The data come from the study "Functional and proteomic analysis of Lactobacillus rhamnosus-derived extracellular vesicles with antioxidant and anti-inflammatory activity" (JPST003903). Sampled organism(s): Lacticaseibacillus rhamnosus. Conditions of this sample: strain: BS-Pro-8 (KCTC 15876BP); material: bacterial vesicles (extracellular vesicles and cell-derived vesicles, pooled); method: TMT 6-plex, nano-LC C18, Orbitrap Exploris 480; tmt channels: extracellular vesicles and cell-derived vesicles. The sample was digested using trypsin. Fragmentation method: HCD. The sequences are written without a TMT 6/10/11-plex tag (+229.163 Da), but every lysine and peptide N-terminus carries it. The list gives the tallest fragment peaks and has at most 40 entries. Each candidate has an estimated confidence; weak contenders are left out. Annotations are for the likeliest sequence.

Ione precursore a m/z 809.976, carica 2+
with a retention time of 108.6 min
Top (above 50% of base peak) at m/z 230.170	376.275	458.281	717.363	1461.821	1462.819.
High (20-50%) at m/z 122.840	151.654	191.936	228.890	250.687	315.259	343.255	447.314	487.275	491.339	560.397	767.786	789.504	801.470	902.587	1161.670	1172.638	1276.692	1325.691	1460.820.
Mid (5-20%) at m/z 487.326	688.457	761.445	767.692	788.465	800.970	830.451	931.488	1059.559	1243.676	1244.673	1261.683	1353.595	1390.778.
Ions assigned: 230.170 -> cleaved tag, 315.259 -> a1+, 343.255 -> b1+, 376.275 -> y1+, 447.314 -> y2+, 458.281 -> b2+, 560.397 -> y3+, 688.457 -> y4+, 717.363 -> b5+, 789.504 -> y5+, 800.970 -> parent-H2O++, 801.470 -> parent-NH3++, 830.451 -> b6+, 902.587 -> y6+, 931.488 -> b7+, 1059.559 -> b8+, 1161.670 -> y9+, 1172.638 -> b9+, 1243.676 -> b10+, 1244.673 -> b10+ isotope, 1276.692 -> y10+
Putative peptide: IDSGDITQLAK (99%)
Modified residues: only the fixed ones | Matched intensity: 56% | Precursor neutral mass: 1617.937 Da | Order taken from the database: S3-D5